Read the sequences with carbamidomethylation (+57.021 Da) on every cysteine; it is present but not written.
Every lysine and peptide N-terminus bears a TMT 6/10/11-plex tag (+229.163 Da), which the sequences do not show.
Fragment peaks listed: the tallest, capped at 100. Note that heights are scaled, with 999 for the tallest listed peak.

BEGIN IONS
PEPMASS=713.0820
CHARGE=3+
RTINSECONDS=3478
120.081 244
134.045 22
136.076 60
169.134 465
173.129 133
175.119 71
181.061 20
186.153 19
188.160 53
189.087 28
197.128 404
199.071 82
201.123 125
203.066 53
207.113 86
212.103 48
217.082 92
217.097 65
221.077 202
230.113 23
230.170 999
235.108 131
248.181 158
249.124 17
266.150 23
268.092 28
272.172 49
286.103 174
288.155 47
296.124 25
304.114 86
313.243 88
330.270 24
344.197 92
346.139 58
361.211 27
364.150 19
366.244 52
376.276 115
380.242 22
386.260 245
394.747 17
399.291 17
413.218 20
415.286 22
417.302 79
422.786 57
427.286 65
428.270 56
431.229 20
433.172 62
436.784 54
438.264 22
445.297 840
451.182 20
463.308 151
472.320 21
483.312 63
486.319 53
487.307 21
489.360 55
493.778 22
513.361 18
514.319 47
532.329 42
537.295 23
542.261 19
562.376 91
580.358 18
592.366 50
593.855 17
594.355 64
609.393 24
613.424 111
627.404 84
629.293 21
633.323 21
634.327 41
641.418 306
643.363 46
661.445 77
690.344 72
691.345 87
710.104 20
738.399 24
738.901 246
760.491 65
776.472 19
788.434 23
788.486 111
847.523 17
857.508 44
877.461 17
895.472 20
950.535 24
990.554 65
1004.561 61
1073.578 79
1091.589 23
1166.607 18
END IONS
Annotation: 376.28 is y1, 463.31 is y2, 562.38 is y3, 661.45 is y4, 776.47 is y5, 950.54 is y7, 1166.61 is y9, 380.24 is b3 2+, 436.78 is b4 2+, 486.32 is b5 2+, 594.36 is b7 2+, 738.90 is b10 2+, 788.43 is b11 2+, 445.30 is y2-H2O, 428.27 is b4-NH3 2+, 286.10 is internal SES-H2O, 304.11 is internal SES, 230.17 is cleaved tag
First choice: DGKLVSESSDVVSK
Confidence: almost certain, 99%
Next best: none in contention
Mods: only the fixed ones
Formula: C84[13C]12H164N19[15N]3O31
Precursor mass error: -0.2 ppm
Intensity explained: 36%
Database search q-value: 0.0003
Species: Mus musculus
Order taken from the database: D1-K3, S6-E7

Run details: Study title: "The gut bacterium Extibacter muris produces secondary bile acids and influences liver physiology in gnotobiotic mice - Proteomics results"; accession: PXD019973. The sample material stems from Mus musculus. Recorded for this sample: material: liver. Proteolytic enzyme: trypsin. Note that the instrument was Q Exactive HF.